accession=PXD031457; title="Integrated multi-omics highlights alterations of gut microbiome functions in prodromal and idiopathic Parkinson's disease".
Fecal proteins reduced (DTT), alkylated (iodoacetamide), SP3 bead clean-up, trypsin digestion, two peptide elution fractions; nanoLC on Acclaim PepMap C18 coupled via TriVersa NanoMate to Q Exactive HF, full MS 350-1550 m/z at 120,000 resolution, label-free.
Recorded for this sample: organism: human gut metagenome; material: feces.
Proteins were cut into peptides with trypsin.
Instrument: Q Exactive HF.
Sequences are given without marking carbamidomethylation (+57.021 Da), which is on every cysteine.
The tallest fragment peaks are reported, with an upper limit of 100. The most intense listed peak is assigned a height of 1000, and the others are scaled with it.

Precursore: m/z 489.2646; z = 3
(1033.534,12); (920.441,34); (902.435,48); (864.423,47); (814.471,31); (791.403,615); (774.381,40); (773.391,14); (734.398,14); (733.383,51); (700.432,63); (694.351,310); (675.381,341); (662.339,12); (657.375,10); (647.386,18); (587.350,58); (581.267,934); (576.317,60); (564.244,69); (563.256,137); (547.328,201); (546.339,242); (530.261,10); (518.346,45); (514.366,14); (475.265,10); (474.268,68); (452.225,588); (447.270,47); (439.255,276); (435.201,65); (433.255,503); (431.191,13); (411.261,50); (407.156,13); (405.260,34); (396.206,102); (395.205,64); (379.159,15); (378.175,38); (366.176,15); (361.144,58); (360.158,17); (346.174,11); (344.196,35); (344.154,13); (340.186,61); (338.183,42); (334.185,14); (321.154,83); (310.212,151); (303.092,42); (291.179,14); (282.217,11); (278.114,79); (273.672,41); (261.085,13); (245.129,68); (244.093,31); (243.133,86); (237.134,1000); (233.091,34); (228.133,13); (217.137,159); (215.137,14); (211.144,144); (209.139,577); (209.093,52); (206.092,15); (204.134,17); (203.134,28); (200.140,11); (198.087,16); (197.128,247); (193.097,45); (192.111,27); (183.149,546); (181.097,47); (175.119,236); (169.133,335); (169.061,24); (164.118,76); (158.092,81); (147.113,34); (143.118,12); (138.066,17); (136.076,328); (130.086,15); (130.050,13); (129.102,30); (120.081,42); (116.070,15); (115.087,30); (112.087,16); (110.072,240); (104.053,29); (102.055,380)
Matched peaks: y1 +R (175.119), y2 +Y (338.183), y3 +G (395.205), y4 +G (452.225), y5 +E (581.267), y6 +I (694.351), y7 +P (791.403), y7^2+ (396.206), y8 +E (920.441), y9 +I (1033.534), b2 +HV (237.134), b3 +P (334.185), b4 +V (433.255), b5 +I (546.339), b5^2+ (273.672), b6 +E (675.381), y1-NH3 (158.092), y2-NH3 (321.154), y3-NH3 (378.175), y4-NH3 (435.201), y5-H2O (563.256), y5-NH3 (564.244), y7-H2O (773.391), y7-NH3 (774.381), y8-H2O (902.435), b6-H2O (657.375), a2 (209.139), a4 (405.260), a5 (518.346), a6 (647.386), internal-VP-CO (169.133), internal-PI-CO (183.149), internal-VP (197.128), internal-PI (211.144), internal-IE-CO (215.137), internal-IE (243.133), internal-EGG (244.093), internal-GGY (278.114), internal-PVI (310.212), internal-IEP (340.186), internal-EGGY (407.156), internal-PVIE (439.255), imm E (102.055), imm H (110.072), imm R-NH3 (112.087), imm Y (136.076)
Candidate peptides:
* HVPVIEPIEGGYR | near certain, 99%
Modifications: none | Error: -0.4 ppm | Intensity explained: 83% | Bond coverage: 11 of 12 | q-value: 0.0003 | Neutral mass: 1464.772 Da | Order not shown by the fragments: H1-V2